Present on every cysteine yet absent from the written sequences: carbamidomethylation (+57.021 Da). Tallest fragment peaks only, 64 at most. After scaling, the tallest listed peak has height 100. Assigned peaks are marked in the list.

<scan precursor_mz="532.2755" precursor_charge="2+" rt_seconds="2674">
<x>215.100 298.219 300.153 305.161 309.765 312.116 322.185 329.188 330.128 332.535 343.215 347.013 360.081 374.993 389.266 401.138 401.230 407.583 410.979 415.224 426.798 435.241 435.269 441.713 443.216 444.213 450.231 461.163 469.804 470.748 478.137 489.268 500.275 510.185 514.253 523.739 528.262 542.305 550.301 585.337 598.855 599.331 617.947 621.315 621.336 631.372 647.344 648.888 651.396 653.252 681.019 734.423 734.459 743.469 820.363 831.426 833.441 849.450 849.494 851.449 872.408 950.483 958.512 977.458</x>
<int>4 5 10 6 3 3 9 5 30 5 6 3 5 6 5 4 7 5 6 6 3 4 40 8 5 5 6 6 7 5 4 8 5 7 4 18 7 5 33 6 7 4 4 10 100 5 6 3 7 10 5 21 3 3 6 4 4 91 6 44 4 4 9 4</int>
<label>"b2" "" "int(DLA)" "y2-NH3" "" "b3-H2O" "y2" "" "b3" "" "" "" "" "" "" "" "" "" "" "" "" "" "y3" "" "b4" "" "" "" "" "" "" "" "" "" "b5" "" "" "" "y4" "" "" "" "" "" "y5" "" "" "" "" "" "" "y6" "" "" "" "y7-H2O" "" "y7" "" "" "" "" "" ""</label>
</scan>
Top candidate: DVDLADIFR, probability 99%
Monoisotopic mass: 1062.5346 Da
Precursor mass error: +1.8 ppm
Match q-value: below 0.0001
Taxon: Caulobacter vibrioides
Order taken from the database: D1-V2, F8-R9

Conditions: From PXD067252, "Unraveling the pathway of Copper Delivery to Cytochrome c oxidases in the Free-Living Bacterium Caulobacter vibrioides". The sample material stems from Caulobacter vibrioides NA1000. Conditions of this sample: strain: NA1000; material: whole cells. The sample was digested using trypsin. Acquired on timsTOF Pro.